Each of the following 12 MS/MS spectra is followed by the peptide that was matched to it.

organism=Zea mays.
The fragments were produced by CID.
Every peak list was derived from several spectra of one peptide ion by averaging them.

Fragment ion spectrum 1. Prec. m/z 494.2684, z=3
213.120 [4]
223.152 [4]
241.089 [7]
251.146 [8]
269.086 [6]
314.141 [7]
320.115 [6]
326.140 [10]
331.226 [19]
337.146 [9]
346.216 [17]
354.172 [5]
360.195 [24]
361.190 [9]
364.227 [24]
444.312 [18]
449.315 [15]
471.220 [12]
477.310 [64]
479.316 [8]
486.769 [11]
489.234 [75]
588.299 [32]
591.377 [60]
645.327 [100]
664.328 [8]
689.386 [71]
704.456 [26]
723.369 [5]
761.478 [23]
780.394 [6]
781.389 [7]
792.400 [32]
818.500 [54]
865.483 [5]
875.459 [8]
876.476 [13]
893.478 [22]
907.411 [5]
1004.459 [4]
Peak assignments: 360.195 = y3 | 489.234 = y4 | 588.299 = y5 | 645.327 = y6 | 792.400 = y7 | 907.411 = y8 | 1004.459 = y9 | 251.146 = b2 | 364.227 = b3 | 477.310 = b4 | 689.386 = b6 | 893.478 = b8 | 471.220 = y4-H2O | 346.216 = b3-H2O | 875.459 = b8-H2O | 223.152 = a2 | 449.315 = a4 | 865.483 = a8 | 320.115 = int DFG
First choice: HLLLPDFGVEGQR
Assignment confidence: almost certain
Backbone bonds with an ion: 9 of 12
Order taken from the database: H1-L2, G11-R13

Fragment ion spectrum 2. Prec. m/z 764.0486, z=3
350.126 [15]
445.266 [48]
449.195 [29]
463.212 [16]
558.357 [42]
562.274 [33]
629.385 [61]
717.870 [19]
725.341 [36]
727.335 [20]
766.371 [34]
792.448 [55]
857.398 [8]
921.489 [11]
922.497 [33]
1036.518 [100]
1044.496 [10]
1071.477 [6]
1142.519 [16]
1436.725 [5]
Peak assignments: 445.266 = y4 | 558.357 = y5 | 629.385 = y6 | 792.448 = y7 | 921.489 = y8 | 1036.518 = y9 | 717.870 = y13^2+ | 350.126 = b3 | 449.195 = b4 | 562.274 = b5 | 725.341 = b6
First choice: GYEVLYMVDAIDEYAIGQLK
Assignment confidence: almost certain
Backbone bonds with an ion: 11 of 19
Order taken from the database: G1-E3, V8-I11, G17-K20

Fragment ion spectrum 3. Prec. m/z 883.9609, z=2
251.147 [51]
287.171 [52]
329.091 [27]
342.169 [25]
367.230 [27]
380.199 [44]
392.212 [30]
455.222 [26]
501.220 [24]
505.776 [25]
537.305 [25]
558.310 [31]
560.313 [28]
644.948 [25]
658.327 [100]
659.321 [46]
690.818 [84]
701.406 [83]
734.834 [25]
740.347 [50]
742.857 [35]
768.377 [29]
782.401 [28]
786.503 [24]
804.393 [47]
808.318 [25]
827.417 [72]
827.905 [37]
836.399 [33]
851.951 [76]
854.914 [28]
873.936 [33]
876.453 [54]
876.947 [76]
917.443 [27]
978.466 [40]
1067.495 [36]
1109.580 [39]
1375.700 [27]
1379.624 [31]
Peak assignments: 392.212 = y4 | 701.406 = y7 | 1109.580 = y11 | 827.417 = y15^2+ | 251.147 = b2 | 658.327 = b5 | 1375.700 = b12 | 287.171 = y3-H2O | 380.199 = b3-H2O | 851.951 = precursor-CH4SO^2+ | 659.321 = b5 iso1 | 827.905 = y15^2+ iso1
First choice: IHFM(+15.99)LSSYAPVISSAK
Assignment confidence: highly likely
Backbone bonds with an ion: 5 of 15
Order taken from the database: F3-L5, S6-A9, P10-I12, S13-K16

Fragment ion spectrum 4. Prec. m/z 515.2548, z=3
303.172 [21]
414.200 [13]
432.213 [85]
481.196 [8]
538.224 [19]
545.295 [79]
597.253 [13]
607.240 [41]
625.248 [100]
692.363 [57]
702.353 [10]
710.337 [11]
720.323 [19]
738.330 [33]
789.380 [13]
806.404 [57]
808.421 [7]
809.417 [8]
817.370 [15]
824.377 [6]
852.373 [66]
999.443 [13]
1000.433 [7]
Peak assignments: 303.172 = y3 | 432.213 = y4 | 545.295 = y5 | 692.363 = y6 | 806.404 = y7 | 481.196 = b4 | 538.224 = b5 | 625.248 = b6 | 738.330 = b7 | 852.373 = b8 | 999.443 = b9 | 414.200 = y4-H2O | 789.380 = y7-NH3 | 607.240 = b6-H2O | 720.323 = b7-H2O | 597.253 = a6 | 710.337 = a7 | 824.377 = a8 | 1000.433 = b9 iso1
First choice: HLDDGSINFIEGAR
Assignment confidence: almost certain
Backbone bonds with an ion: 8 of 13
Order taken from the database: H1-D4, G12-R14

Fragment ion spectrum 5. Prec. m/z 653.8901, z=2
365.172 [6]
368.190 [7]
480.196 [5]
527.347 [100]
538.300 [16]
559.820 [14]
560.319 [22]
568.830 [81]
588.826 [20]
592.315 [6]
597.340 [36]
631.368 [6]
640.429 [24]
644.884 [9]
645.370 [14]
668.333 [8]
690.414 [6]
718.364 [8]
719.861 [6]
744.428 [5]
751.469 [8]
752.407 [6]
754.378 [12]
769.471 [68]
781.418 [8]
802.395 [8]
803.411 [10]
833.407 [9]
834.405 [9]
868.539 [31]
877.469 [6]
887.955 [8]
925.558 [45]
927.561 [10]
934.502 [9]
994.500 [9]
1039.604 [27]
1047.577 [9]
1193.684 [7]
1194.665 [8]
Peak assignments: 527.347 = y5 | 640.429 = y6 | 769.471 = y7 | 868.539 = y8 | 925.558 = y9 | 1039.604 = y10 | 568.830 = y11^2+ | 1193.684 = y12 | 597.340 = y12^2+ | 538.300 = b6 | 877.469 = b9 | 934.502 = b10 | 1047.577 = b11 | 751.469 = y7-H2O | 559.820 = y11-H2O^2+ | 560.319 = y11-NH3^2+ | 588.826 = y12-NH3^2+ | 365.172 = b4-NH3 | 644.884 = precursor-H2O^2+ | 645.370 = precursor-NH3^2+ | 368.190 = int PNGV
First choice: IGPNGVEIPGLIK
Assignment confidence: almost certain
Backbone bonds with an ion: 11 of 12
Order taken from the database: I12-K13

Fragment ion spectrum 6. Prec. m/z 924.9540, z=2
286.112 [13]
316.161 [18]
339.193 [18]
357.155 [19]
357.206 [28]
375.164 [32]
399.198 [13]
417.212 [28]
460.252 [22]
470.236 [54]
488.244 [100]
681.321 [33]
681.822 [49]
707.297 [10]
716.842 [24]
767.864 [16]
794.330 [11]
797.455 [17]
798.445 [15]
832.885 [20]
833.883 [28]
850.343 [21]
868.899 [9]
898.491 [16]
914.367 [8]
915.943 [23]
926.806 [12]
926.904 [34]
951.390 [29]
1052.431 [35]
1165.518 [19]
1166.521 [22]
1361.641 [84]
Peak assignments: 850.343 = y10 | 951.390 = y11 | 1052.431 = y12 | 1165.518 = y13 | 1361.641 = y15 | 681.321 = y15^2+ | 716.842 = y16^2+ | 832.885 = y18^2+ | 316.161 = b3 | 417.212 = b4 | 488.244 = b5 | 797.455 = b8 | 898.491 = b9 | 399.198 = b4-H2O | 470.236 = b5-H2O | 460.252 = a5 | 915.943 = precursor-H2O^2+ | 375.164 = int AMTA | 681.822 = y15^2+ iso1 | 798.445 = b8 iso1 | 1166.521 = y13 iso1
First choice: IAMTAPVITTGSGSGGDGEK
Assignment confidence: highly likely
Backbone bonds with an ion: 8 of 19
Order taken from the database: I1-A2, P6-V7, G11-K20

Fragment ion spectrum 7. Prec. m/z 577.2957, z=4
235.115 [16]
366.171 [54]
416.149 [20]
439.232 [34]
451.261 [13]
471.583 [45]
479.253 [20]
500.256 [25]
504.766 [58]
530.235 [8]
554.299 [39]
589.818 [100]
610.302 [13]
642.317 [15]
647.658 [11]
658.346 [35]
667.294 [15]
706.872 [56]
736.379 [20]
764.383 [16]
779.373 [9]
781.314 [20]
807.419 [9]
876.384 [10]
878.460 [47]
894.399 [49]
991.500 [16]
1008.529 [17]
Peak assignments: 500.256 = y4 | 1008.529 = y9 | 504.766 = y9^2+ | 554.299 = y10^2+ | 589.818 = y11^2+ | 658.346 = y12^2+ | 439.232 = y12^3+ | 706.872 = y13^2+ | 471.583 = y13^3+ | 764.383 = y14^2+ | 647.658 = y17^3+ | 366.171 = b3 | 479.253 = b4 | 642.317 = b5 | 779.373 = b6 | 894.399 = b7 | 736.379 = y6-NH3 | 807.419 = y7-NH3 | 991.500 = y9-NH3 | 876.384 = b7-H2O | 451.261 = a4 | 235.115 = int PH | 416.149 = int YHD
First choice: LDHIYHDPHAVPSAPRPPMR
Assignment confidence: almost certain
Backbone bonds with an ion: 10 of 19
Order taken from the database: L1-H3, P12-R16, P17-R20

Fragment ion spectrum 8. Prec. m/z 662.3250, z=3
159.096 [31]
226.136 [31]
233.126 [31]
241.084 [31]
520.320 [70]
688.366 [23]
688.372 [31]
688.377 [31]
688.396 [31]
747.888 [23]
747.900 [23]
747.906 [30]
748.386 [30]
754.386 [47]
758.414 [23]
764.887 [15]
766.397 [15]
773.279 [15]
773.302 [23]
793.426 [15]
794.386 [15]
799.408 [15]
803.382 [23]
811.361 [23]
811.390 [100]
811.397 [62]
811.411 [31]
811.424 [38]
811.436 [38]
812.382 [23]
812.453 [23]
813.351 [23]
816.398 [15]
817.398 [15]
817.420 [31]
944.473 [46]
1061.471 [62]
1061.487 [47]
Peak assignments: 520.320 = y4 | 754.386 = y6 | 811.397 = y7 | 688.372 = b6 | 817.420 = b7 | 1061.487 = b9 | 794.386 = y7-NH3 | 799.408 = b7-H2O
First choice: KLDM(+15.99)LAEEDLGSM(+15.99)PYLK
Assignment confidence: highly likely
Backbone bonds with an ion: 6 of 16
Order taken from the database: K1-A6, E8-D9, S12-M13, P14-K17

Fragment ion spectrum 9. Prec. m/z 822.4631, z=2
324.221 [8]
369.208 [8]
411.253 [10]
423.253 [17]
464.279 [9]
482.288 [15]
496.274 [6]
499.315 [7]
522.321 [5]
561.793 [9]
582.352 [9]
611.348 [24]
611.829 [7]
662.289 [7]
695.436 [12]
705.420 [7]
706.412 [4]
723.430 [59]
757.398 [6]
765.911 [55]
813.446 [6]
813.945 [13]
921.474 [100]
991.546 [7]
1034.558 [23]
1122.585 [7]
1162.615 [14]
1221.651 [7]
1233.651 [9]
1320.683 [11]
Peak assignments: 423.253 = y3 | 522.321 = y4 | 921.474 = y8 | 1034.558 = y9 | 1162.615 = y10 | 1233.651 = y11 | 1320.683 = y12 | 765.911 = y14^2+ | 324.221 = b3 | 411.253 = b4 | 482.288 = b5 | 723.430 = b7 | 991.546 = b10 | 1122.585 = b11 | 1221.651 = b12 | 757.398 = y14-NH3^2+ | 464.279 = b5-H2O | 705.420 = b7-H2O | 706.412 = b7-NH3 | 695.436 = a7 | 813.446 = precursor-H2O^2+ | 813.945 = precursor-NH3^2+ | 369.208 = int PLSA | 662.289 = int PGNMVY
First choice: IPLSAQLPGNMVYIK
Assignment confidence: almost certain
Backbone bonds with an ion: 9 of 14
Order taken from the database: P2-L3, P8-N10, Y13-K15

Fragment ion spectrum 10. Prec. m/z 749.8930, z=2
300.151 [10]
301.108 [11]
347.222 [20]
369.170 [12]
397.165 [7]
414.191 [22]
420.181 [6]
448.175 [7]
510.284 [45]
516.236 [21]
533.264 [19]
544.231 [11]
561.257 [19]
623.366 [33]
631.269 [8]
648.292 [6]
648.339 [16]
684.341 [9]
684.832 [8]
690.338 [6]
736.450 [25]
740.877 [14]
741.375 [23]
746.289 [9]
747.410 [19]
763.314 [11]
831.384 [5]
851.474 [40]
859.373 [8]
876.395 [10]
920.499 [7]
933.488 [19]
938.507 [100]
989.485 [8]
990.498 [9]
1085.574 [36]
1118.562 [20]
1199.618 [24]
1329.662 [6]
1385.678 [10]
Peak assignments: 347.222 = y3 | 510.284 = y4 | 623.366 = y5 | 736.450 = y6 | 851.474 = y7 | 938.507 = y8 | 1085.574 = y9 | 1199.618 = y10 | 1385.678 = y12 | 300.151 = b3 | 414.191 = b4 | 561.257 = b5 | 648.292 = b6 | 763.314 = b7 | 876.395 = b8 | 989.485 = b9 | 920.499 = y8-H2O | 684.341 = y12-H2O^2+ | 684.832 = y12-NH3^2+ | 397.165 = b4-NH3 | 544.231 = b5-NH3 | 631.269 = b6-NH3 | 746.289 = b7-NH3 | 859.373 = b8-NH3 | 533.264 = a5 | 740.877 = precursor-H2O^2+ | 741.375 = precursor-NH3^2+ | 301.108 = int GEN | 448.175 = int GENF | 990.498 = b9 iso1
First choice: LGENFSDLLYSIK
Assignment confidence: almost certain
Backbone bonds with an ion: 9 of 12
Order taken from the database: G2-E3, S11-K13

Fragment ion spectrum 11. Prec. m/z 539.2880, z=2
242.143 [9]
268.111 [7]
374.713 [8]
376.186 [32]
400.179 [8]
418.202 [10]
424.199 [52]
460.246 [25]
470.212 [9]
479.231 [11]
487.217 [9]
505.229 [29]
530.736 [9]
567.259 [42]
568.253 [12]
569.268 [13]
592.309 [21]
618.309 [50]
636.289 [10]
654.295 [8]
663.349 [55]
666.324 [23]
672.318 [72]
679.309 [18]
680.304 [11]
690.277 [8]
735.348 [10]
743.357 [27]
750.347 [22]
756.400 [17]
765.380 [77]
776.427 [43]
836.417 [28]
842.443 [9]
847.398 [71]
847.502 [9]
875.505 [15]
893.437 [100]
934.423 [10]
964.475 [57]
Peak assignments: 376.186 = y4 | 505.229 = y5 | 618.309 = y6 | 765.380 = y7 | 836.417 = y8 | 893.437 = y9 | 964.475 = y10 | 242.143 = b3 | 460.246 = b5 | 487.217 = y5-H2O
First choice: IAGAFLEGGSR
Assignment confidence: almost certain
Backbone bonds with an ion: 7 of 10
Order taken from the database: G8-R11

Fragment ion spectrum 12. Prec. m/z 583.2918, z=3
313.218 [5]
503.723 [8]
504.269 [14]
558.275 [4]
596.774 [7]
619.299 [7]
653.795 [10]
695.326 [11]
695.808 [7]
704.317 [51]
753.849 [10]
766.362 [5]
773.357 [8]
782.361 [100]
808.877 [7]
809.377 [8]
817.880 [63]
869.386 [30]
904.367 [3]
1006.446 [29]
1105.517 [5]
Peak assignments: 504.269 = y4 | 619.299 = y5 | 782.361 = y6 | 869.386 = y7 | 1006.446 = y8 | 503.723 = y8^2+ | 1105.517 = y9 | 596.774 = y10^2+ | 653.795 = y11^2+ | 704.317 = y12^2+ | 753.849 = y13^2+ | 817.880 = y15^2+ | 695.808 = y12-NH3^2+ | 773.357 = y14-H2O^2+ | 808.877 = y15-H2O^2+ | 809.377 = y15-H2O^2+ iso1
First choice: LAGVTNSVHSYDVETR
Assignment confidence: almost certain
Backbone bonds with an ion: 11 of 15
Order taken from the database: A2-G3, V13-R16